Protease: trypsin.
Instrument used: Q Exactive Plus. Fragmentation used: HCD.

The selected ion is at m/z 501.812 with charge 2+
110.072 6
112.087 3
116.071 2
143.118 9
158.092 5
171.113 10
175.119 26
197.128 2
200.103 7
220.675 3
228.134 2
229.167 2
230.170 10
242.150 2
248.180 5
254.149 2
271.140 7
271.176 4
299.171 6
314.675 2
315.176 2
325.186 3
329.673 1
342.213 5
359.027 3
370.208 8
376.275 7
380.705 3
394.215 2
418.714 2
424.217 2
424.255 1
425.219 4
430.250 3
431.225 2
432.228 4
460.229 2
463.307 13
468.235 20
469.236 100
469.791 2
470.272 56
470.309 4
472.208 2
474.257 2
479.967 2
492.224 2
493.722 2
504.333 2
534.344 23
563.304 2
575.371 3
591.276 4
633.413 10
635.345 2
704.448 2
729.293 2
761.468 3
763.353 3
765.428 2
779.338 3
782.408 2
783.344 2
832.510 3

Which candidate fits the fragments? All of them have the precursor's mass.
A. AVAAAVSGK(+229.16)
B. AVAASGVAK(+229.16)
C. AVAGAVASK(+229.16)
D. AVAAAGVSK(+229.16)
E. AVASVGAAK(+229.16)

Answer: C
Matches among the b and y ions: 5 for A, 5 for B, 11 for C, 6 for D and 6 for E.

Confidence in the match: 99%
Labelled peaks: 376.275 = y_1, 463.307 = y_2, 534.344 = y_3, 633.413 = y_4, 704.448 = y_5, 761.468 = y_6, 832.510 = y_7, 171.113 = b_2, 242.150 = b_3, 299.171 = b_4, 370.208 = b_5, 143.118 = a_2, 271.176 = a_4, 342.213 = a_5, 200.103 = int. AGA, 228.134 = int. VAG, 230.170 = whole tag